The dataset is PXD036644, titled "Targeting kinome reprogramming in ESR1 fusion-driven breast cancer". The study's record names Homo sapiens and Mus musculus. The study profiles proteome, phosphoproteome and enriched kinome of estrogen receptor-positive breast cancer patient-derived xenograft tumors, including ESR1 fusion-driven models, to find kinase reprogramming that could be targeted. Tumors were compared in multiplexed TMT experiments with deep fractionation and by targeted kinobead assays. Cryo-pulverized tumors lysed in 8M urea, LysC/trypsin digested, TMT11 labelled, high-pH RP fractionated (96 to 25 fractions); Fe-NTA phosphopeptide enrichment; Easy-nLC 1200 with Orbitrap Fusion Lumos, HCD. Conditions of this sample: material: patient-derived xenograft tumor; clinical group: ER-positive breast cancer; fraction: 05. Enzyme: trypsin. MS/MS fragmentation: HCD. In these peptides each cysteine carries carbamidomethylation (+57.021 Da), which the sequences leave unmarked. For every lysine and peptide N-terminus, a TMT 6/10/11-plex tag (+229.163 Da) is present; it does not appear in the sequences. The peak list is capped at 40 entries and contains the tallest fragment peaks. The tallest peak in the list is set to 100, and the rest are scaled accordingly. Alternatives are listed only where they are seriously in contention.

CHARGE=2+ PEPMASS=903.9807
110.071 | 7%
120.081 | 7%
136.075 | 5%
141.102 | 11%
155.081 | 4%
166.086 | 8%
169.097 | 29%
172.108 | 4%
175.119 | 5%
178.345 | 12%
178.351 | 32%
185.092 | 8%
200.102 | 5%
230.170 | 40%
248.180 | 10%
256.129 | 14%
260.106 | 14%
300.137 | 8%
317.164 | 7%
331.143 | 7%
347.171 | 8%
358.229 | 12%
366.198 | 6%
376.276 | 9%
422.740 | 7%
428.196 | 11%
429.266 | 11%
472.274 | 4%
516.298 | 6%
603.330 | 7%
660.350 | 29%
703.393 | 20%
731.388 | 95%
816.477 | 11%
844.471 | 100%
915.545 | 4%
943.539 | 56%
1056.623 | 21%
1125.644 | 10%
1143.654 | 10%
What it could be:
1) QASSGAIVLSPAMQAF (0.99)
Mods: only the fixed ones
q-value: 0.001
Protein match: Nck-associated protein 1-like (Nckap1l, Q8K1X4)
Location: 800-815
Taxon: Mus musculus
Neutral mass: 1805.947 Da
Peptide ends: one end was not made by the enzyme
Order taken from the database: P11-A15
What each peak is: {"166.086": "y1", "358.229": "b1", "429.266": "b2", "516.298": "b3", "603.330": "b4", "660.350": "b5", "731.388": "b6", "844.471": "b7", "943.539": "b8", "1056.623": "b9", "1143.654": "b10", "347.171": "y3-H2O", "1125.644": "b10-H2O", "703.393": "a6", "816.477": "a7", "915.545": "a8", "141.102": "internal PA-CO", "169.097": "internal PA", "172.108": "internal QA-CO", "185.092": "internal SP", "200.102": "internal QA", "256.129": "internal SPA", "260.106": "internal MQ", "300.137": "internal PAM", "331.143": "internal AMQ", "428.196": "internal PAMQ", "120.081": "immonium F", "230.170": "intact tag"}